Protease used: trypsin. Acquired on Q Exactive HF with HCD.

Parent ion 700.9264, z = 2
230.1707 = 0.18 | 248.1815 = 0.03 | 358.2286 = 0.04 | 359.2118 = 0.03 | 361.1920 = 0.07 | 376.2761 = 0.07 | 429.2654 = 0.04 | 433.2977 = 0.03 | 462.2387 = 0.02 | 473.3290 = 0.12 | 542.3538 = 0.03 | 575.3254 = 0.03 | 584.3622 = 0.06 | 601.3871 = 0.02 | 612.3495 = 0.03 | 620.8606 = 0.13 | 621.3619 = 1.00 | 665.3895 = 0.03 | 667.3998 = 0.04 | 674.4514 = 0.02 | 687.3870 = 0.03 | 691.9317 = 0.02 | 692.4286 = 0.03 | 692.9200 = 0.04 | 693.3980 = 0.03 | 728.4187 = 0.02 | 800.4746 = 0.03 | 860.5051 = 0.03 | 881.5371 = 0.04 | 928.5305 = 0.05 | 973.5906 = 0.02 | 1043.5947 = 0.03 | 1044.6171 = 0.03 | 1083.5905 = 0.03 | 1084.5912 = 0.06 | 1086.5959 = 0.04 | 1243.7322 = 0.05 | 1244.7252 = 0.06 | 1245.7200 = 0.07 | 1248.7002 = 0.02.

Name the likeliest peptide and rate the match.
- [TMT6plex]-ELNTLQPK[TMT6plex] | 90%

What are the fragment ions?
376.2761 → y1
473.3290 → y2
601.3871 → y3
359.2118 → b1
687.3870 → b4
800.4746 → b5
928.5305 → b6
584.3622 → y3-NH3
230.1707 → whole tag

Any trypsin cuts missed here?
No missed sites.